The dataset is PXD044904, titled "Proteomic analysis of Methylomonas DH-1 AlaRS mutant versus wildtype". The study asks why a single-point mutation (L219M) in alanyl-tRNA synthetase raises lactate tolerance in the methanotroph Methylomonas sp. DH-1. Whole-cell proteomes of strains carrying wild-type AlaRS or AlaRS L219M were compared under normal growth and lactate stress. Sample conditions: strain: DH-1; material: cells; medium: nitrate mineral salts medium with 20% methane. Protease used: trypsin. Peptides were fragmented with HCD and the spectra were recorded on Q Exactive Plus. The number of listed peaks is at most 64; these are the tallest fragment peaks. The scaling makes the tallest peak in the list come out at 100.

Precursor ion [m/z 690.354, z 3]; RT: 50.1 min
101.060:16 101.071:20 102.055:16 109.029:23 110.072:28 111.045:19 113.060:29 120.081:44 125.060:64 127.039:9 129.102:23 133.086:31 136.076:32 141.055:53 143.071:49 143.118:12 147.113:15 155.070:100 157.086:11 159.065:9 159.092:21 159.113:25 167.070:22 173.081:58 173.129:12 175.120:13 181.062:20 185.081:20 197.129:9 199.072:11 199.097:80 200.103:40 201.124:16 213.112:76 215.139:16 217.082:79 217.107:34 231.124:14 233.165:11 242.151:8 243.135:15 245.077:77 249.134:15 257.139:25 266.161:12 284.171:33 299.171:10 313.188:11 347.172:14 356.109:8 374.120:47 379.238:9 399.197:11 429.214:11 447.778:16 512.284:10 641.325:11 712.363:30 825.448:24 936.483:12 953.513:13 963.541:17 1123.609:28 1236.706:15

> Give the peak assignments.
y1 +K	147.113
y2 +H	284.171
y3 +D	399.197
y3++	200.103
y4 +L	512.284
y5 +E	641.325
y6 +A	712.363
y7 +I	825.448
y8 +Q	953.513
y10 +GL	1123.609
y11 +L	1236.706
b2 +DE	245.077
b3 +E	374.120
y1-H2O	129.102
y2-H2O	266.161
y8-NH3	936.483
b3-H2O	356.109
a2	217.082
int GLQ	299.171
int LAQ	313.188
int AQF	347.172
Q immonium	101.071
E immonium	102.055
H immonium	110.072
F immonium	120.081

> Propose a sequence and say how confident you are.
1) DEELAQFLGLQIAELDHK	0.99

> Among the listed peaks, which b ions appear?
b2 and b3.

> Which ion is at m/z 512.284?
m/z 512.284 is y4: the last 4 residues (LDHK), charge 1+.

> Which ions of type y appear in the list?
y1, y2, y3, y4, y5, y6, y7, y8, y10 and y11.